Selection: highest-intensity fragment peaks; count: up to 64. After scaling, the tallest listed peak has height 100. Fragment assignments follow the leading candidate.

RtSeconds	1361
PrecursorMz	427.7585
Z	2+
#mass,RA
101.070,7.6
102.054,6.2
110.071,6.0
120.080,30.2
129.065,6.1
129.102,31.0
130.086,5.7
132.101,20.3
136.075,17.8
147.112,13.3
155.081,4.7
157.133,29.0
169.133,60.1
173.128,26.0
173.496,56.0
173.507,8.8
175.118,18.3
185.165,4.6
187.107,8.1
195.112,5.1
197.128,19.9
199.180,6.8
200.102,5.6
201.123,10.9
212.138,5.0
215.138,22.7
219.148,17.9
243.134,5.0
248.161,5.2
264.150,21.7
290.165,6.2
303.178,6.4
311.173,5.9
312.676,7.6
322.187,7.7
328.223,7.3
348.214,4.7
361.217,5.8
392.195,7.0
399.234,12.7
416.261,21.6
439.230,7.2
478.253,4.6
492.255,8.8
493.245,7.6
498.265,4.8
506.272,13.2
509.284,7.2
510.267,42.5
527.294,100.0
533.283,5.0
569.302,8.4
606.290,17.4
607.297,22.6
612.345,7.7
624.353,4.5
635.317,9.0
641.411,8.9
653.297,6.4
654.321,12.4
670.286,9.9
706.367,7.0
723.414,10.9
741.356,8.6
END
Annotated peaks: {"132.101": "y1", "328.223": "y3", "399.234": "b4", "527.294": "b5", "264.150": "b5(2+)", "312.676": "b6(2+)", "723.414": "b7", "311.173": "b3-NH3", "509.284": "b5-H2O", "510.267": "b5-NH3", "101.070": "imm Q"}
Proposed sequence: KAQAQPVL
P(correct): 0.98
PTMs: none
Molecular formula: C38H67N11O11
Precursor error: +0.3 ppm
Matched intensity: 27%
Bond coverage: 4 of 7
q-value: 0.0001
Measured neutral mass: 853.502 Da
Stretches of unproven order: K1-A4

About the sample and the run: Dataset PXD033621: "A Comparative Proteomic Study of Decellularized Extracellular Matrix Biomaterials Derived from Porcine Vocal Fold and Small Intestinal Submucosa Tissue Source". Source species: Sus scrofa. Sample conditions: material: vocal fold; treatment: native (not decellularized). The proteins underwent trypsin digestion. Which instrument? Orbitrap Fusion.